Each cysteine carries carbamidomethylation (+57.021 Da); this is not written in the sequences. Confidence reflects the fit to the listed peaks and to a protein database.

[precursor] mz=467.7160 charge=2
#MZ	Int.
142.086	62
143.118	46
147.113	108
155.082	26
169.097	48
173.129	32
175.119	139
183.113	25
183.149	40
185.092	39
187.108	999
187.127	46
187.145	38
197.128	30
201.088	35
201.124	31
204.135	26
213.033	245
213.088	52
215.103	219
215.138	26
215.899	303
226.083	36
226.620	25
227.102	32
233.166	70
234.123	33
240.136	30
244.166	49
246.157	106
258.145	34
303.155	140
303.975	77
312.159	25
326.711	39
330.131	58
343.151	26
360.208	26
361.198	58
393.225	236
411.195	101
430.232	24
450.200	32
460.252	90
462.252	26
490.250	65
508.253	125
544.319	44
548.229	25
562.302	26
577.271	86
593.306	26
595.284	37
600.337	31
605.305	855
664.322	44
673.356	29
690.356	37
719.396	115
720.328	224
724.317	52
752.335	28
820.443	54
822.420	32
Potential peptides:
1. DVDPDFAR (prob. 99%)
Modifications: none
Formula: C40H59N11O15
Monoisotopic mass: 933.4192 Da
Error: -1.9 ppm
Bond coverage: 6 of 7
Measured neutral mass: 933.417 Da
Ions assigned:
175.119	y1
246.157	y2
393.225	y3
508.253	y4
605.305	y5
303.155	y5++
720.328	y6
215.103	b2
330.131	b3
187.108	a2
185.092	internal DP-CO
213.088	internal DP

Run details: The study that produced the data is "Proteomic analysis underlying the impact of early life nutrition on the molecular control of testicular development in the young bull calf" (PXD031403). Sample source (organism): Bos taurus. Conditions of this sample: material: testes parenchyma. The proteins underwent trypsin digestion. MS/MS on Q Exactive, fragmentation by HCD.